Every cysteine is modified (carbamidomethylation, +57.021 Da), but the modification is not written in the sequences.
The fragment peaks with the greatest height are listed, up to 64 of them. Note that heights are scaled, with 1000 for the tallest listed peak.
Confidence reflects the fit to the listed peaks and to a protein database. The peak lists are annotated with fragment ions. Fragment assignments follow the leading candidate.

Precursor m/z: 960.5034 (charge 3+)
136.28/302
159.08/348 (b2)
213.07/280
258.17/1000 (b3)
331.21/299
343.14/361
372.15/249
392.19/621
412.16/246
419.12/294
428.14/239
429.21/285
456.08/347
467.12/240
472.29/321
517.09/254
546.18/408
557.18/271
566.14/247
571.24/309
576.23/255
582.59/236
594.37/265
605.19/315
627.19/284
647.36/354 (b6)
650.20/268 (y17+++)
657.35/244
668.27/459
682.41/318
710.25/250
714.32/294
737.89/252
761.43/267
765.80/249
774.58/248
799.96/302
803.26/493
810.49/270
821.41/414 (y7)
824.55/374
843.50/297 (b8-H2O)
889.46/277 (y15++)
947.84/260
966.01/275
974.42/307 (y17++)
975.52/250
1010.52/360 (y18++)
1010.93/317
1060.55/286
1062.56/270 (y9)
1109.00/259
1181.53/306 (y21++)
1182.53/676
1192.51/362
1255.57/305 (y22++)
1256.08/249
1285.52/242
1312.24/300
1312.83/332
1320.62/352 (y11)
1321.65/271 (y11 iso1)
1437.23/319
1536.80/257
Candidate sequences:
1. TGVLFEDVAGIEEAKEELQEVVSFLK | almost certain
Elemental formula: C130H207N29O44; Monoisotopic mass: 2878.4852 Da; Precursor error: +1.1 ppm; Matched intensity: 25%; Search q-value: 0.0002; Source protein: ATP-dependent zinc metalloprotease FtsH (ftsH, Q10ZF7); Observed mass: 2878.488 Da; Residues the ladder does not order: T1-G2, D7-V8, G10-I11, E12-K15, L18-Q19, E20-K26

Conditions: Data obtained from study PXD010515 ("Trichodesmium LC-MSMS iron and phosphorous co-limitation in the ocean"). Source organism: Trichodesmium erythraeum IMS101. Sample conditions: strain: IMS101. Proteolysis: trypsin. Mass spectrometer: Orbitrap Fusion. Fragments were measured at unit resolution, so match them within 0.5 m/z.